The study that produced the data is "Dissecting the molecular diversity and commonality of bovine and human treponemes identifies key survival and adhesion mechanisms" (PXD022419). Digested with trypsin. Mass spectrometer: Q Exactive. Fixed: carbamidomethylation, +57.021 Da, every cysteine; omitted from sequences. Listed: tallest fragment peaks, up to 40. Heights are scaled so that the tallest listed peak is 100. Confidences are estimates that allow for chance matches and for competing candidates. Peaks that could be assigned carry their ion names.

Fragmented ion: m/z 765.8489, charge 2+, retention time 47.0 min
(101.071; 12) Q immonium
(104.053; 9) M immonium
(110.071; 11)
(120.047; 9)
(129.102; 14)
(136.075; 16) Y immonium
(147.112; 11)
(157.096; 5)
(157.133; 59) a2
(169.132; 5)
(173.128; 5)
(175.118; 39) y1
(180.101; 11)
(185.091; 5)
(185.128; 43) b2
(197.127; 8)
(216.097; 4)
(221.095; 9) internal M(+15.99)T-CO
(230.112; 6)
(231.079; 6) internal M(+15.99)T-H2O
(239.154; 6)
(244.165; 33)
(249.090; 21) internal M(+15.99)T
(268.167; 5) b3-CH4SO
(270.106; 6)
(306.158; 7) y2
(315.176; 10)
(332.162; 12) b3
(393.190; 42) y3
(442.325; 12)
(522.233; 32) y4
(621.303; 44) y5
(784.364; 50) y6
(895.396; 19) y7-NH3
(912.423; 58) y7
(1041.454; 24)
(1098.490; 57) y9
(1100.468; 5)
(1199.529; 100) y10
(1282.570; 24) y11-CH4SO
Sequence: ALM(+15.99)TGEQYVESMR [99%]
Chemical formula: C63H103N17O23S2; Precursor error: -1.4 ppm; Intensity explained: 78%; From protein: 4-hydroxybutyryl-CoA dehydratase/vinylacetyl-CoA-Delta-isomerase (HMPREF9195_01869, A0AA87NQI7); Protein positions: 2-14; Residues the ladder does not order: A1-L2, G5-E6